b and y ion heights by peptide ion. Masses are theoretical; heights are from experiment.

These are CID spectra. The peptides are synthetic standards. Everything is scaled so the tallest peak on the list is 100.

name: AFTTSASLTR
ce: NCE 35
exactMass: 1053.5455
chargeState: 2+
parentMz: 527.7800
ions:
- mz: 175.119
  h: 4
  label: "y1+"
- mz: 219.113
  h: 26
  label: "b2+"
- mz: 276.167
  h: 21
  label: "y2+"
- mz: 320.160
  h: 22
  label: "b3+"
- mz: 389.251
  h: 17
  label: "y3+"
- mz: 418.727
  h: 25
  label: "y8++"
- mz: 421.208
  h: 22
  label: "b4+"
- mz: 476.283
  h: 47
  label: "y4+"
- mz: 492.261
  h: 6
  label: "y9++"
- mz: 508.240
  h: 18
  label: "b5+"
- mz: 547.320
  h: 51
  label: "y5+"
- mz: 579.277
  h: 20
  label: "b6+"
- mz: 634.352
  h: 95
  label: "y6+"
- mz: 666.309
  h: 8
  label: "b7+"
- mz: 735.400
  h: 43
  label: "y7+"
- mz: 779.393
  h: 12
  label: "b8+"
- mz: 836.447
  h: 100
  label: "y8+"
- mz: 880.441
  h: 6
  label: "b9+"

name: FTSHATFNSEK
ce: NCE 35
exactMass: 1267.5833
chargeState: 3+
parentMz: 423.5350
ions:
- mz: 147.113
  h: 2
  label: "y1+"
- mz: 237.111
  h: 2
  label: "b4++"
- mz: 249.123
  h: 12
  label: "b2+"
- mz: 272.629
  h: 3
  label: "b5++"
- mz: 312.653
  h: 2
  label: "y5++"
- mz: 323.153
  h: 2
  label: "b6++"
- mz: 363.187
  h: 5
  label: "y3+"
- mz: 396.687
  h: 4
  label: "b7++"
- mz: 398.695
  h: 3
  label: "y7++"
- mz: 467.225
  h: 10
  label: "y8++"
- mz: 473.214
  h: 3
  label: "b4+"
- mz: 477.230
  h: 8
  label: "y4+"
- mz: 510.741
  h: 100
  label: "y9++"
- mz: 544.251
  h: 3
  label: "b5+"
- mz: 561.265
  h: 75
  label: "y10++"
- mz: 561.746
  h: 49
  label: "b10++"
- mz: 624.299
  h: 9
  label: "y5+"
- mz: 645.299
  h: 2
  label: "b6+"
- mz: 725.346
  h: 5
  label: "y6+"
- mz: 796.384
  h: 6
  label: "y7+"

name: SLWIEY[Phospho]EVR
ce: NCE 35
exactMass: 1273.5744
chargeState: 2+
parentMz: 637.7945
ions:
- mz: 201.123
  h: 3
  label: "b2+"
- mz: 274.187
  h: 4
  label: "y2+"
- mz: 387.203
  h: 25
  label: "b3+"
- mz: 388.155
  h: 1
  label: "y5++"
- mz: 403.230
  h: 2
  label: "y3+"
- mz: 500.287
  h: 12
  label: "b4+"
- mz: 537.736
  h: 100
  label: "y7++"
- mz: 629.329
  h: 14
  label: "b5+"
- mz: 646.260
  h: 14
  label: "y4+"
- mz: 775.302
  h: 39
  label: "y5+"
- mz: 872.359
  h: 1
  label: "b6+"
- mz: 888.386
  h: 52
  label: "y6+"
- mz: 1001.402
  h: 4
  label: "b7+"
- mz: 1074.466
  h: 15
  label: "y7+"
- mz: 1100.470
  h: 5
  label: "b8+"

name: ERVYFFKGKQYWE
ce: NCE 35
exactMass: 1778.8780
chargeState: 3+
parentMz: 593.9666
ions:
- mz: 286.151
  h: 2
  label: "b2+"
- mz: 334.140
  h: 39
  label: "y2+"
- mz: 348.179
  h: 5
  label: "b5++"
- mz: 377.182
  h: 2
  label: "y5++"
- mz: 385.219
  h: 7
  label: "b3+"
- mz: 405.693
  h: 2
  label: "y6++"
- mz: 469.740
  h: 24
  label: "y7++"
- mz: 485.761
  h: 7
  label: "b7++"
- mz: 497.203
  h: 12
  label: "y3+"
- mz: 514.272
  h: 10
  label: "b8++"
- mz: 543.274
  h: 20
  label: "y8++"
- mz: 548.283
  h: 44
  label: "b4+"
- mz: 578.319
  h: 24
  label: "b9++"
- mz: 616.809
  h: 2
  label: "y9++"
- mz: 625.262
  h: 10
  label: "y4+"
- mz: 642.348
  h: 27
  label: "b10++"
- mz: 695.351
  h: 73
  label: "b5+"
- mz: 698.340
  h: 10
  label: "y10++"
- mz: 723.880
  h: 100
  label: "b11++"
- mz: 747.874
  h: 10
  label: "y11++"
- mz: 753.357
  h: 17
  label: "y5+"
- mz: 810.378
  h: 66
  label: "y6+"
- mz: 816.920
  h: 85
  label: "b12++"
- mz: 825.925
  h: 15
  label: "y12++"
- mz: 842.420
  h: 80
  label: "b6+"
- mz: 938.473
  h: 24
  label: "y7+"
- mz: 970.515
  h: 7
  label: "b7+"
- mz: 1085.542
  h: 5
  label: "y8+"

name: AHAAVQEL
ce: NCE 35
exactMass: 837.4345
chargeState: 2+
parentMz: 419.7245
ions:
- mz: 132.102
  h: 19
  label: "y1+"
- mz: 209.103
  h: 2
  label: "b2+"
- mz: 261.145
  h: 29
  label: "y2+"
- mz: 280.140
  h: 1
  label: "b3+"
- mz: 289.656
  h: 7
  label: "b6++"
- mz: 351.178
  h: 4
  label: "b4+"
- mz: 354.177
  h: 78
  label: "b7++"
- mz: 389.203
  h: 18
  label: "y3+"
- mz: 450.246
  h: 27
  label: "b5+"
- mz: 488.271
  h: 3
  label: "y4+"
- mz: 578.305
  h: 80
  label: "b6+"
- mz: 630.346
  h: 2
  label: "y6+"
- mz: 707.347
  h: 100
  label: "b7+"

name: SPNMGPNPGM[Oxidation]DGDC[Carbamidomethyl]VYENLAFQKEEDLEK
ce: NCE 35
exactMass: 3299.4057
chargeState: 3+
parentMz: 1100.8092
ions:
- mz: 389.239
  h: 6
  label: "y3+"
- mz: 430.175
  h: 5
  label: "b4+"
- mz: 445.727
  h: 1
  label: "y7++"
- mz: 487.197
  h: 5
  label: "b5+"
- mz: 504.266
  h: 3
  label: "y4+"
- mz: 583.290
  h: 2
  label: "y9++"
- mz: 584.250
  h: 2
  label: "b6+"
- mz: 618.809
  h: 3
  label: "y10++"
- mz: 633.309
  h: 6
  label: "y5+"
- mz: 675.351
  h: 2
  label: "y11++"
- mz: 698.293
  h: 15
  label: "b7+"
- mz: 732.372
  h: 3
  label: "y12++"
- mz: 762.352
  h: 10
  label: "y6+"
- mz: 795.345
  h: 1
  label: "b8+"
- mz: 796.894
  h: 3
  label: "y13++"
- mz: 852.367
  h: 2
  label: "b9+"
- mz: 878.425
  h: 12
  label: "y14++"
- mz: 890.447
  h: 14
  label: "y7+"
- mz: 927.960
  h: 4
  label: "y15++"
- mz: 999.402
  h: 9
  label: "b10+"
- mz: 1007.975
  h: 14
  label: "y16++"
- mz: 1018.505
  h: 17
  label: "y8+"
- mz: 1065.488
  h: 19
  label: "y17++"
- mz: 1114.429
  h: 5
  label: "b11+"
- mz: 1151.513
  h: 19
  label: "y19++"
- mz: 1165.573
  h: 19
  label: "y9+"
- mz: 1171.451
  h: 2
  label: "b12+"
- mz: 1225.030
  h: 3
  label: "y20++"
- mz: 1236.611
  h: 14
  label: "y10+"
- mz: 1253.541
  h: 12
  label: "y21++"
- mz: 1270.038
  h: 18
  label: "b23++"
- mz: 1286.478
  h: 6
  label: "b13+"
- mz: 1302.068
  h: 100
  label: "y22++"
- mz: 1334.559
  h: 7
  label: "b24++"
- mz: 1349.695
  h: 6
  label: "y11+"
- mz: 1359.089
  h: 7
  label: "y23++"
- mz: 1399.081
  h: 9
  label: "b25++"
- mz: 1407.615
  h: 52
  label: "y24++"
- mz: 1436.126
  h: 68
  label: "y25++"
- mz: 1446.508
  h: 2
  label: "b14+"
- mz: 1456.594
  h: 13
  label: "b26++"
- mz: 1463.738
  h: 9
  label: "y12+"
- mz: 1501.646
  h: 14
  label: "y26++"
- mz: 1513.136
  h: 8
  label: "b27++"
- mz: 1545.577
  h: 6
  label: "b15+"
- mz: 1558.668
  h: 7
  label: "y27++"
- mz: 1577.657
  h: 2
  label: "b28++"
- mz: 1592.780
  h: 1
  label: "y13+"
- mz: 1708.640
  h: 2
  label: "b16+"
- mz: 1755.844
  h: 2
  label: "y14+"
- mz: 1951.726
  h: 1
  label: "b18+"

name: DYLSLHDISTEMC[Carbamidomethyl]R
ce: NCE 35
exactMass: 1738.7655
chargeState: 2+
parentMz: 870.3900
ions:
- mz: 279.098
  h: 5
  label: "b2+"
- mz: 335.150
  h: 1
  label: "y2+"
- mz: 392.182
  h: 5
  label: "b3+"
- mz: 466.190
  h: 10
  label: "y3+"
- mz: 479.214
  h: 6
  label: "b4+"
- mz: 574.745
  h: 30
  label: "y9++"
- mz: 592.298
  h: 2
  label: "b5+"
- mz: 595.233
  h: 7
  label: "y4+"
- mz: 631.287
  h: 6
  label: "y10++"
- mz: 674.803
  h: 28
  label: "y11++"
- mz: 696.280
  h: 15
  label: "y5+"
- mz: 729.357
  h: 22
  label: "b6+"
- mz: 731.345
  h: 23
  label: "y12++"
- mz: 783.312
  h: 56
  label: "y6+"
- mz: 812.877
  h: 51
  label: "y13++"
- mz: 844.384
  h: 29
  label: "b7+"
- mz: 896.396
  h: 43
  label: "y7+"
- mz: 957.468
  h: 29
  label: "b8+"
- mz: 1011.423
  h: 79
  label: "y8+"
- mz: 1044.500
  h: 8
  label: "b9+"
- mz: 1148.482
  h: 100
  label: "y9+"
- mz: 1261.566
  h: 18
  label: "y10+"
- mz: 1274.590
  h: 7
  label: "b11+"
- mz: 1348.598
  h: 22
  label: "y11+"
- mz: 1405.630
  h: 3
  label: "b12+"
- mz: 1461.682
  h: 2
  label: "y12+"
- mz: 1565.661
  h: 3
  label: "b13+"

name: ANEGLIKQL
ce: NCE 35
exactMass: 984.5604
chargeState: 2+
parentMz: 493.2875
ions:
- mz: 186.087
  h: 11
  label: "b2+"
- mz: 251.173
  h: 1
  label: "y4++"
- mz: 260.160
  h: 24
  label: "y2+"
- mz: 315.130
  h: 16
  label: "b3+"
- mz: 336.226
  h: 1
  label: "y6++"
- mz: 363.711
  h: 7
  label: "b7++"
- mz: 372.151
  h: 16
  label: "b4+"
- mz: 388.255
  h: 68
  label: "y3+"
- mz: 400.747
  h: 12
  label: "y7++"
- mz: 427.740
  h: 47
  label: "b8++"
- mz: 457.769
  h: 18
  label: "y8++"
- mz: 485.235
  h: 100
  label: "b5+"
- mz: 501.340
  h: 27
  label: "y4+"
- mz: 598.320
  h: 41
  label: "b6+"
- mz: 614.424
  h: 12
  label: "y5+"
- mz: 671.445
  h: 40
  label: "y6+"
- mz: 726.414
  h: 46
  label: "b7+"
- mz: 800.488
  h: 30
  label: "y7+"
- mz: 854.473
  h: 46
  label: "b8+"

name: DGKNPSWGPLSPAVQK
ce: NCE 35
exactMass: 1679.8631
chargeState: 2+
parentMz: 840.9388
ions:
- mz: 275.171
  h: 4
  label: "y2+"
- mz: 301.151
  h: 4
  label: "b3+"
- mz: 374.240
  h: 8
  label: "y3+"
- mz: 415.194
  h: 31
  label: "b4+"
- mz: 445.277
  h: 6
  label: "y4+"
- mz: 448.764
  h: 4
  label: "y9++"
- mz: 512.246
  h: 4
  label: "b5+"
- mz: 526.762
  h: 2
  label: "b10++"
- mz: 541.803
  h: 4
  label: "y10++"
- mz: 542.330
  h: 47
  label: "y5+"
- mz: 585.319
  h: 4
  label: "y11++"
- mz: 599.278
  h: 8
  label: "b6+"
- mz: 618.804
  h: 2
  label: "b12++"
- mz: 629.362
  h: 22
  label: "y6+"
- mz: 633.846
  h: 8
  label: "y12++"
- mz: 654.323
  h: 6
  label: "b13++"
- mz: 690.867
  h: 14
  label: "y13++"
- mz: 742.446
  h: 6
  label: "y7+"
- mz: 754.915
  h: 22
  label: "y14++"
- mz: 767.886
  h: 24
  label: "b15++"
- mz: 783.425
  h: 94
  label: "y15++"
- mz: 785.358
  h: 47
  label: "b7+"
- mz: 896.520
  h: 86
  label: "y9+"
- mz: 939.432
  h: 4
  label: "b9+"
- mz: 1052.516
  h: 16
  label: "b10+"
- mz: 1082.599
  h: 25
  label: "y10+"
- mz: 1139.548
  h: 24
  label: "b11+"
- mz: 1169.631
  h: 12
  label: "y11+"
- mz: 1236.601
  h: 2
  label: "b12+"
- mz: 1266.684
  h: 100
  label: "y12+"
- mz: 1307.638
  h: 6
  label: "b13+"
- mz: 1380.727
  h: 25
  label: "y13+"
- mz: 1406.706
  h: 18
  label: "b14+"
- mz: 1508.822
  h: 2
  label: "y14+"
- mz: 1534.765
  h: 8
  label: "b15+"

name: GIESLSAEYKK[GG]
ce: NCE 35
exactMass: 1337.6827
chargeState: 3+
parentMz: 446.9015
ions:
- mz: 171.113
  h: 20
  label: "b2+"
- mz: 261.156
  h: 3
  label: "y1+"
- mz: 276.661
  h: 2
  label: "y3++"
- mz: 300.155
  h: 6
  label: "b3+"
- mz: 341.182
  h: 2
  label: "y4++"
- mz: 376.701
  h: 8
  label: "y5++"
- mz: 387.187
  h: 2
  label: "b4+"
- mz: 389.251
  h: 2
  label: "y2+"
- mz: 420.217
  h: 16
  label: "y6++"
- mz: 476.759
  h: 12
  label: "y7++"
- mz: 500.271
  h: 3
  label: "b5+"
- mz: 520.275
  h: 39
  label: "y8++"
- mz: 552.314
  h: 5
  label: "y3+"
- mz: 584.796
  h: 100
  label: "y9++"
- mz: 587.304
  h: 2
  label: "b6+"
- mz: 641.338
  h: 2
  label: "y10++"
- mz: 681.357
  h: 3
  label: "y4+"
- mz: 752.394
  h: 2
  label: "y5+"
- mz: 839.426
  h: 3
  label: "y6+"

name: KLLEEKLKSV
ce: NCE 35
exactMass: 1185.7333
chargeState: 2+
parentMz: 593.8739
ions:
- mz: 205.118
  h: 4
  label: "y2+"
- mz: 242.186
  h: 8
  label: "b2+"
- mz: 333.213
  h: 7
  label: "y3+"
- mz: 355.270
  h: 5
  label: "b3+"
- mz: 371.229
  h: 2
  label: "b6++"
- mz: 427.771
  h: 3
  label: "b7++"
- mz: 446.297
  h: 5
  label: "y4+"
- mz: 473.284
  h: 6
  label: "y8++"
- mz: 484.313
  h: 13
  label: "b4+"
- mz: 491.818
  h: 100
  label: "b8++"
- mz: 529.826
  h: 18
  label: "y9++"
- mz: 535.334
  h: 36
  label: "b9++"
- mz: 574.392
  h: 10
  label: "y5+"
- mz: 613.356
  h: 10
  label: "b5+"
- mz: 703.435
  h: 14
  label: "y6+"
- mz: 741.451
  h: 19
  label: "b6+"
- mz: 832.477
  h: 15
  label: "y7+"
- mz: 854.535
  h: 29
  label: "b7+"
- mz: 945.562
  h: 34
  label: "y8+"
- mz: 982.630
  h: 10
  label: "b8+"
- mz: 1058.646
  h: 19
  label: "y9+"